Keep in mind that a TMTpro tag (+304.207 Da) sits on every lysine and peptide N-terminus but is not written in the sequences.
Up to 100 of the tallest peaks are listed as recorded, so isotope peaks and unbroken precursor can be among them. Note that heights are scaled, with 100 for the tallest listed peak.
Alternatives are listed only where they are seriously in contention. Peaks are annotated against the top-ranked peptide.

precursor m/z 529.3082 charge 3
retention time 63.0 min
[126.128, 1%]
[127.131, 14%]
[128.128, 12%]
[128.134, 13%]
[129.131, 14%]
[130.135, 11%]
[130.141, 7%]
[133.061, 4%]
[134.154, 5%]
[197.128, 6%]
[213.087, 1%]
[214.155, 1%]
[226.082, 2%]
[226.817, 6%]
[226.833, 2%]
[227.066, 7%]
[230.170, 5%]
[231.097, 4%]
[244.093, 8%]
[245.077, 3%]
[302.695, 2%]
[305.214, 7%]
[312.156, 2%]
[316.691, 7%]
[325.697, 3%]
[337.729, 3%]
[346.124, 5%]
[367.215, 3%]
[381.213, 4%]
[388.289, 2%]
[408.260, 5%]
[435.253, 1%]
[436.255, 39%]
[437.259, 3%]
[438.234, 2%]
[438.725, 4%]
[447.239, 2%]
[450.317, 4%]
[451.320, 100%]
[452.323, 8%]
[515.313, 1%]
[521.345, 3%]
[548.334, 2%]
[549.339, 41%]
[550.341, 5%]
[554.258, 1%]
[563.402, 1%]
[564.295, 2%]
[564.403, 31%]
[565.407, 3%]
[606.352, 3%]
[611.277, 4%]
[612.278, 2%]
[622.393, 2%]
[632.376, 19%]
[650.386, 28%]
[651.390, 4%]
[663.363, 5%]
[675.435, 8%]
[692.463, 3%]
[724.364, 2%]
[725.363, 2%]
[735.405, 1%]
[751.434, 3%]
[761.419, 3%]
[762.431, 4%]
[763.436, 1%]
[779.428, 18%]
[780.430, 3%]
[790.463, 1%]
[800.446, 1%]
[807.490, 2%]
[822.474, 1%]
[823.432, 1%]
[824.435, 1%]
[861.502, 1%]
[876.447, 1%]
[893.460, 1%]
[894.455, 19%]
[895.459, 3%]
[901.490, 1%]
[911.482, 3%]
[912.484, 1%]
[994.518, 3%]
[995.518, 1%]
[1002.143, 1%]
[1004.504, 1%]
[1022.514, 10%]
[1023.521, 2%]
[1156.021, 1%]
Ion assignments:
451.32 y1+ +K
564.40 y2+ +I
692.46 y3+ +Q
807.49 y4+ +D
436.26 b1+ +M
549.34 b2+ +L
650.39 b3+ +T
779.43 b4+ +E
894.46 b5+ +D
1022.51 b6+ +Q
675.44 y3-NH3+
790.46 y4-NH3+
632.38 b3-H2O+
761.42 b4-H2O+
876.45 b5-H2O+
1004.50 b6-H2O+
408.26 a1+
521.35 a2+
622.39 a3+
751.43 a4+
994.52 a6+
213.09 int. TE-H2O
227.07 int. ED-H2O
231.10 int. TE
244.09 int. DQ
245.08 int. ED
346.12 int. TED
305.21 tag ion
126.13 reporter ion
127.13 reporter ion
128.13 reporter ion
128.13 reporter ion
129.13 reporter ion
130.14 reporter ion
130.14 reporter ion
134.15 reporter ion
437.26 b1+ M+1
452.32 y1+ M+1
550.34 b2+ M+1
565.41 y2+ M+1
651.39 b3+ M+1
780.43 b4+ M+1
895.46 b5+ M+1
995.52 a6+ M+1
1023.52 b6+ M+1
Candidate: MLTEDQIK
Confidence in the match: 99%
Close rivals: none in contention
Modified residues: only the fixed ones; Elemental formula: C57[13C]14H122N12[15N]4O21S; Monoisotopic mass: 1584.9042 Da; Intensity explained: 82%; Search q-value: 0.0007

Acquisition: Enzyme used for proteolysis: trypsin. Analysis was carried out on Orbitrap Fusion Lumos.